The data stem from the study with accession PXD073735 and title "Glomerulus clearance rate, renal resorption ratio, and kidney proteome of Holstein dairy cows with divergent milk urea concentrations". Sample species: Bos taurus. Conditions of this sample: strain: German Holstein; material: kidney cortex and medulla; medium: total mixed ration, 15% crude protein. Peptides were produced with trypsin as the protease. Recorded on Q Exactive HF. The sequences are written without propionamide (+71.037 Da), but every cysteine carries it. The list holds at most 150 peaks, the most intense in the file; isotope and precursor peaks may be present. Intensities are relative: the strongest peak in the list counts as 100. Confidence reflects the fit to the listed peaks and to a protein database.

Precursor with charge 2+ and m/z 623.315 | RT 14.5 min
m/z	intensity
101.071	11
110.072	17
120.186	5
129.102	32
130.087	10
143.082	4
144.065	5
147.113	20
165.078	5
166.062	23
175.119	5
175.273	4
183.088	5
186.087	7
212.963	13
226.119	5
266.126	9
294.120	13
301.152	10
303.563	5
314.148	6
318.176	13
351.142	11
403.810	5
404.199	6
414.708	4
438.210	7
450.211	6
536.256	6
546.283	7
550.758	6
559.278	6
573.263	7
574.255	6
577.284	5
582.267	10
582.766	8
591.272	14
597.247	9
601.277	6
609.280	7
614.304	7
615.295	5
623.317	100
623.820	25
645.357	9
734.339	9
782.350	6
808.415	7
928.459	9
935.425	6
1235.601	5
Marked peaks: y1 +K (147.11), y3 +GN (318.18), y5 +LN[Deamidated] (546.28), y6 +V (645.36), y7 +Y (808.42), y10^2 +GDH (559.28), b3 +KGD (301.15), b4 +H (438.21), b5 +Y (601.28), b8 +VLN[Deamidated] (928.46), y1-18 (129.10), y1-17 (130.09), y10-17^2 (550.76), precursor-18^2 (614.30), precursor^2 (623.32), immonium H (110.07), precursor^2 iso1 (623.82)
Call: KGDHYVLN[Deamidated]GNK
Certainty: 99%
Elemental formula: C54H84N16O18 | Explained intensity: 53% | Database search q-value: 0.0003 | Taxon: Bos taurus | Precursor neutral mass: 1244.615 Da | Residues the ladder does not order: G2-D3, L7-N8, G9-N10